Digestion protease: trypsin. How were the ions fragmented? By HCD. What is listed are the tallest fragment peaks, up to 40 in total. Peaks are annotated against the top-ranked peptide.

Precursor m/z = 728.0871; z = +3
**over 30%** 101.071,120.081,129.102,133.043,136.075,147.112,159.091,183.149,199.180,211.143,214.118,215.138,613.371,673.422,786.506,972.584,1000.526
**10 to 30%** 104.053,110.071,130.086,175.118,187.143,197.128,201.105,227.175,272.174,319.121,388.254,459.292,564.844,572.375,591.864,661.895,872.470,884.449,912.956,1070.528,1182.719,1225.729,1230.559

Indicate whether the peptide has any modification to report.
Nope.

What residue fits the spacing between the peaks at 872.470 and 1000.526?
Measured gap 128.056 versus residue mass 128.059: a match to glutamine (Q).

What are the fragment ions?
101.07 immonium Q, 129.10 y_1-H2O, 130.09 y_1-NH3, 147.11 y_1, 159.09 immonium W, 183.15 internal PL-CO, 187.14 a_2, 197.13 b_2-H2O, 211.14 internal PL, 215.14 b_2, 388.25 y_3, 459.29 y_4, 572.38 y_5, 591.86 y_10++, 673.42 y_6, 786.51 y_7, 872.47 b_8, 972.58 y_8, 1000.53 b_9, 1182.72 y_10

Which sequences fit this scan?
LTEKVETAQPLWITLALQK [99%]